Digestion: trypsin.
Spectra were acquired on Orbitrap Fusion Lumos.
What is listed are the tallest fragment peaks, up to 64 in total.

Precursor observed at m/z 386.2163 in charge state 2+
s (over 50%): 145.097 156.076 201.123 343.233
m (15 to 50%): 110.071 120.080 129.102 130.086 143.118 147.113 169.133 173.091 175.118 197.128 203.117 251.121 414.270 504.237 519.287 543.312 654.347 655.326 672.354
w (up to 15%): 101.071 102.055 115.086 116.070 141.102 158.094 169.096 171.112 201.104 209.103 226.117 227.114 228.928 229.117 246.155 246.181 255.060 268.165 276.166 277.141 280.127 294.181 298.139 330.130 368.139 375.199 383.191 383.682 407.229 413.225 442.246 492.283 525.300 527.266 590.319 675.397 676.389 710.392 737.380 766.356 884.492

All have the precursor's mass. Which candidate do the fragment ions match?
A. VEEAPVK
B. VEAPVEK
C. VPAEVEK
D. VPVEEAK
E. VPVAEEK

Selected: A, VEEAPVK. b and y ion matches: 7 for A, 4 for B, 4 for C, 3 for D and 3 for E.

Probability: 99%
Peak assignments: 343.23 [y3], 201.12 [a2], 147.11 [y1], 672.35 [y6], 414.27 [y4], 129.10 [y1-H2O], 130.09 [y1-NH3], 543.31 [y5], 655.33 [y6-NH3], 654.35 [y6-H2O], 229.12 [b2], 102.06 [imm E], 525.30 [y5-H2O], 246.18 [y2], 268.17 [int. APV], 330.13 [int. EEA], 280.13 [int. EAP-H2O], 298.14 [int. EAP]